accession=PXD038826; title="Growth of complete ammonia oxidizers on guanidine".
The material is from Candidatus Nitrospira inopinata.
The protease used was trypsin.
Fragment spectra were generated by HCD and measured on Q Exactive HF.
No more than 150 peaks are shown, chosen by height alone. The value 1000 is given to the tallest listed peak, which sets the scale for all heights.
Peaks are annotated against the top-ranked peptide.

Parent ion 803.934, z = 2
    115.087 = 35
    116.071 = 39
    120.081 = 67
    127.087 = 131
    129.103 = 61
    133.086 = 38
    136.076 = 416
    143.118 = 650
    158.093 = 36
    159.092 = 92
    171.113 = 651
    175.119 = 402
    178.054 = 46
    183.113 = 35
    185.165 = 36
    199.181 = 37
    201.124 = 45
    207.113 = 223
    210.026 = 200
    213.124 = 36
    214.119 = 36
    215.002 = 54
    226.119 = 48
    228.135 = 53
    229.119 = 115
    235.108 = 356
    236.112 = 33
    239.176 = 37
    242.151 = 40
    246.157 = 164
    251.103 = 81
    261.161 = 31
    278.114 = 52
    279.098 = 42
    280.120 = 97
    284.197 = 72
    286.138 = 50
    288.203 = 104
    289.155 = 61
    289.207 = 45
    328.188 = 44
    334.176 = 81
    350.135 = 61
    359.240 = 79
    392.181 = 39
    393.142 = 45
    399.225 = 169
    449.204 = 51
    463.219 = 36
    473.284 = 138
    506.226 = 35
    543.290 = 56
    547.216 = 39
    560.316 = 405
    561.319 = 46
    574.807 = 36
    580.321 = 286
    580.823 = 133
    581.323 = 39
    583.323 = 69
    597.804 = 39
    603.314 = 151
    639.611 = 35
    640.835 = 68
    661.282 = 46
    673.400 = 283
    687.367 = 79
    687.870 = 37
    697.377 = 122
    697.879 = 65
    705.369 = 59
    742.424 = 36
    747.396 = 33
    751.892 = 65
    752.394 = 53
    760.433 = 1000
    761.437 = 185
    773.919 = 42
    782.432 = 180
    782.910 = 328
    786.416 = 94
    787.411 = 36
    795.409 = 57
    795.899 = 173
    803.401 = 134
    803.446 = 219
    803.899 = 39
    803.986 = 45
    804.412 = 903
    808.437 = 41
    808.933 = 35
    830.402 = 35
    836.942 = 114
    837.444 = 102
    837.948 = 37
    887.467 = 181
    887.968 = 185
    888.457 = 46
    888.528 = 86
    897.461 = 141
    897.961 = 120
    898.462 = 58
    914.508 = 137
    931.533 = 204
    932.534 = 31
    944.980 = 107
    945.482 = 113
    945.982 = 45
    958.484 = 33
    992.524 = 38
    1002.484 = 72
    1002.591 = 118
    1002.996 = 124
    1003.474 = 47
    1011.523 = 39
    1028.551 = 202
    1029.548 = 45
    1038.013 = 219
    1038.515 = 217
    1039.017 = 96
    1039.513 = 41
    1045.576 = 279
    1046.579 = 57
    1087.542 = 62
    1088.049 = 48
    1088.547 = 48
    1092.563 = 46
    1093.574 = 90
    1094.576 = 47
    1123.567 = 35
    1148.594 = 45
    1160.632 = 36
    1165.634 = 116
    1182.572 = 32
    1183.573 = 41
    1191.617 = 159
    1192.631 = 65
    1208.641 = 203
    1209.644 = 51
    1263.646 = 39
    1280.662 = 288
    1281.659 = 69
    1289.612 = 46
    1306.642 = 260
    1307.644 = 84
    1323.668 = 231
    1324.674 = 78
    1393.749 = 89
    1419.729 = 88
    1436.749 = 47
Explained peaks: y1 at 175.12, y2 at 246.16, y3 at 359.24, y4 at 473.28, y5 at 560.32, y6 at 673.40, y7 at 760.43, y8 at 931.53, y9 at 1045.58, y10 at 1208.64, y11 at 1323.67, y12 at 1436.75, b2 at 171.11, b3 at 284.20, b4 at 399.23, y1-NH3 at 158.09, y5-NH3 at 543.29, y7-H2O at 742.42, y8-NH3 at 914.51, y9-NH3 at 1028.55, y10-NH3 at 1191.62, y11-NH3 at 1306.64, y12-NH3 at 1419.73, b7-NH3 at 830.40, a2 at 143.12, int. SL-H2O at 183.11, int. SL at 201.12, int. NL at 228.14, int. ID at 229.12, int. DY-CO at 251.10, int. YN at 278.11, int. DY at 279.10, int. VID at 328.19, int. IDY at 392.18, int. DYN at 393.14, int. IDYN at 506.23, imm. Y at 136.08, y5 iso1 at 561.32, y7 iso1 at 761.44, y8 iso1 at 932.53, y9-NH3 iso1 at 1029.55, y9 iso1 at 1046.58, y10 iso1 at 1209.64, y11-NH3 iso1 at 1307.64, y11 iso1 at 1324.67
Putative IDs:
#1 AVIDYNK[Carbamyl]SLSNLAR, probability 0.90
PTMs: carbamylation on K7
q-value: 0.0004
Protein: Putative Outer membrane efflux protein (NITINOP_3265, A0A0S4KXZ3)
Protein positions: 497-510
Observed mass: 1605.853 Da